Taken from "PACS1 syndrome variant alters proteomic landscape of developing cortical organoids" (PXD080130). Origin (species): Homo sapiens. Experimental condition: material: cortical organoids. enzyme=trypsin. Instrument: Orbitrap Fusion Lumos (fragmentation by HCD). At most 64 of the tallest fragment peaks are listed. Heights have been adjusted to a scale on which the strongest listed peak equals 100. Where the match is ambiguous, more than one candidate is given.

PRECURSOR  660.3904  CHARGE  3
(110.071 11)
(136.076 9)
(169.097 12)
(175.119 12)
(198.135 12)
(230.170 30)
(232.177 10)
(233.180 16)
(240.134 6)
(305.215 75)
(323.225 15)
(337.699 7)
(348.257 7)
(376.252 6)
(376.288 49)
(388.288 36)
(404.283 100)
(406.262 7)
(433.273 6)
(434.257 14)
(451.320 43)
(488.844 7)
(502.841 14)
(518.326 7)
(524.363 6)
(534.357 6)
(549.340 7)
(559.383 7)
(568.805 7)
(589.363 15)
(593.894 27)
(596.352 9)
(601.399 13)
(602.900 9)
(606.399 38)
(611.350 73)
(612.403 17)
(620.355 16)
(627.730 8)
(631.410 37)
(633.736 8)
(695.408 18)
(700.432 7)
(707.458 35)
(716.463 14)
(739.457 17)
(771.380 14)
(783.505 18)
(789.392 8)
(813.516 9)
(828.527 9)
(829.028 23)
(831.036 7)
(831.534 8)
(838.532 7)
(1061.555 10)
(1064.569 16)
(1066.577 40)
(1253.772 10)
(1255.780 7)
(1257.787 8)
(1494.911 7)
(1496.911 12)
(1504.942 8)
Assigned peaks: [(451.320, "y1+"), (695.408, "y3+"), (404.283, "b1+"), (502.841, "b4++"), (559.383, "b5++"), (534.357, "y2-CH4SO+"), (631.410, "y3-CH4SO+"), (739.457, "y8-H3PO4++"), (593.894, "b6-H3PO4++"), (376.288, "a1+"), (627.730, "prec-H3PO4+++"), (601.399, "int(PAK(tmtpro))"), (305.215, "whole tag")]
Possible identities:
1. (tmtpro)-VPAK(tmtpro)LS(ph)PM(ox)K(tmtpro) (confidence 0.99)
Mods: a TMTpro tag on the N-terminus, a TMTpro tag on K4, phosphorylation on S6, oxidation on M8 and a TMTpro tag on K9 | Theoretical neutral mass: 1978.1508 Da | Mass error: -0.7 ppm | Intensity explained: 37% | Bonds covered: 5 of 8 | From protein: Nuclear pore complex protein Nup214 (NUP214, P35658) | Position in protein: 935-943 | Measured neutral mass: 1978.149 Da | Order not fixed by the main ion series: P2-K4, P7-M8